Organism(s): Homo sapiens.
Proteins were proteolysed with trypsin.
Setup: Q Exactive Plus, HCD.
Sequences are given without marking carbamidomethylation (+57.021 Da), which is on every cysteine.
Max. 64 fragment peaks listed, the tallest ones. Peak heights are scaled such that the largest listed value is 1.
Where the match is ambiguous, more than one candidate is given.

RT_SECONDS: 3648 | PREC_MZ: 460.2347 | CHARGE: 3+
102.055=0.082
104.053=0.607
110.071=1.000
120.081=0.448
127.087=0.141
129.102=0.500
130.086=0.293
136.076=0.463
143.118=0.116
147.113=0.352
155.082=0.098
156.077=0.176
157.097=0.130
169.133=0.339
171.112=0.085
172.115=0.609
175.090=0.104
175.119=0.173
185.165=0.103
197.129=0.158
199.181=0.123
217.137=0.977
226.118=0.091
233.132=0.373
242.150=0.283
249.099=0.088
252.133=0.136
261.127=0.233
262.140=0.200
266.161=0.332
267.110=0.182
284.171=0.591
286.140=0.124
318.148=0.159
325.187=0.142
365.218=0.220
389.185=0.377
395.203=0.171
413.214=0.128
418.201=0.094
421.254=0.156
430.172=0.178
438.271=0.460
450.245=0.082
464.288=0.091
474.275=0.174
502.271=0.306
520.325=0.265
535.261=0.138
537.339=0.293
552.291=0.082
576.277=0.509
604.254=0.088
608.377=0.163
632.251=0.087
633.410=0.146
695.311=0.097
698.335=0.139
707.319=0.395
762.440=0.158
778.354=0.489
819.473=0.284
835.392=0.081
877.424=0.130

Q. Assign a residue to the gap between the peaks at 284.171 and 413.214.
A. The two peaks differ by 129.043; this matches glutamate (E), residue mass 129.043.

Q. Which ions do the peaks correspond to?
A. 147.113 (y1 +K), 284.171 (y2 +H), 413.214 (y3 +E), 576.277 (y4 +Y), 707.319 (y5 +M), 778.354 (y6 +A), 877.424 (y7 +V), 261.127 (b2 +M(+15.99)L), 318.148 (b3 +G), 389.185 (b4 +A), 502.271 (b5 +L), 129.102 (y1-H2O), 130.086 (y1-NH3), 266.161 (y2-H2O), 395.203 (y3-H2O), 197.129 (b2-CH4SO), 325.187 (b4-CH4SO), 438.271 (b5-CH4SO), 537.339 (b6-CH4SO), 608.377 (b7-CH4SO), 233.132 (a2), 474.275 (a5), 143.118 (internal LG-CO), 171.112 (internal LG), 242.150 (internal LGA), 249.099 (internal EH-H2O), 267.110 (internal EH), 430.172 (internal YEH), 102.055 (imm E), 104.053 (imm M), 110.071 (imm H), 136.076 (imm Y)

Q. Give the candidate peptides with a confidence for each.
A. M(+15.99)LGALVAMYEHK (0.99)

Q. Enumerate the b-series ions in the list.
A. b2, b3, b4 and b5.

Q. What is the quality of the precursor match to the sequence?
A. The theoretical value, m/z 460.2334, yields a relative error of +2.7 ppm.

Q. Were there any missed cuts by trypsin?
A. It has none.

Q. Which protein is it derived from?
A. Glucose-6-phosphate isomerase (GPI, P06744), residues 486 to 497.